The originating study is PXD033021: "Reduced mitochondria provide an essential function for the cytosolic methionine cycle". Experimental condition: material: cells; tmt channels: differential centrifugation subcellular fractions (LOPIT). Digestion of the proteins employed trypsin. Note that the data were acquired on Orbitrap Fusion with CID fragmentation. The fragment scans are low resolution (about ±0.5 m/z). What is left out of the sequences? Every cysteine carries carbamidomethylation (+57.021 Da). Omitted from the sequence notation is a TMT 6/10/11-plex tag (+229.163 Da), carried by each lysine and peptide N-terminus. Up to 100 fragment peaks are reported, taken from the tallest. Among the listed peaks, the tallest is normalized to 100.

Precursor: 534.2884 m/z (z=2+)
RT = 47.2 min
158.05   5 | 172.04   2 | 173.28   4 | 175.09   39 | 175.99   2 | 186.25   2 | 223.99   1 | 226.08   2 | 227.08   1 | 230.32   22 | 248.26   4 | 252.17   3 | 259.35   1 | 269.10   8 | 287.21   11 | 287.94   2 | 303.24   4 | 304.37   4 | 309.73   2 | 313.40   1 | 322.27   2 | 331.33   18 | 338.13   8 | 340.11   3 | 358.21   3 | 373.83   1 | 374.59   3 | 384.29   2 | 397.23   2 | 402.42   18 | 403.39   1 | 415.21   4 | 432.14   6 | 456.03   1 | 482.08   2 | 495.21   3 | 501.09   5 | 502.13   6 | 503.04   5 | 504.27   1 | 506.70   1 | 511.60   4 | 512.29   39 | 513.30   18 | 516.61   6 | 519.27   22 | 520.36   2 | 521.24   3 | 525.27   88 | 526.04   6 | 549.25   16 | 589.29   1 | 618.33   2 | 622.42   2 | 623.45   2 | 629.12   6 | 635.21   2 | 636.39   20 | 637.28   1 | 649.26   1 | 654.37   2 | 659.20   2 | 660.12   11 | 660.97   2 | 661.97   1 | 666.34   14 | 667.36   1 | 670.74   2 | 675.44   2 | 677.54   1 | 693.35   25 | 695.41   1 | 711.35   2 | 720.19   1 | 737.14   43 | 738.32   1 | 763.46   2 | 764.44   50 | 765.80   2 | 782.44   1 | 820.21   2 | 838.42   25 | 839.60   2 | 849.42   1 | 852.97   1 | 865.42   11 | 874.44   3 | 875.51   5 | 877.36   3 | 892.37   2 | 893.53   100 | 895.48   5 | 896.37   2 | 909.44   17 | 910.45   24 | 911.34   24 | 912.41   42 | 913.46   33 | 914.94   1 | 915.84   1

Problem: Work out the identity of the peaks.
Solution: {"y1+": 175.09, "y4+": 432.14, "y5+": 519.27, "y6+": 666.34, "b1+": 331.33, "b2+": 402.42, "b3+": 549.25, "b4+": 636.39, "b5+": 693.35, "b6+": 764.44, "b7+": 893.53, "y1-NH3+": 158.05, "y2-NH3+": 287.21, "y3-NH3+": 358.21, "y4-NH3+": 415.21, "b5-H2O+": 675.44, "b7-H2O+": 875.51, "a1+": 303.24, "parent-H2O++": 525.27, "b2+ iso1": 403.39, "y5+ iso1": 520.36, "b4+ iso1": 637.28, "y6+ iso1": 667.36}

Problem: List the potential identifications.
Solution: TAFSGAER
Match confidence: confident

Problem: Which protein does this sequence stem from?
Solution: Ribose 5-phosphate isomerase B (PAPYR_7787, A0ABQ8UER4), residues 130 to 137.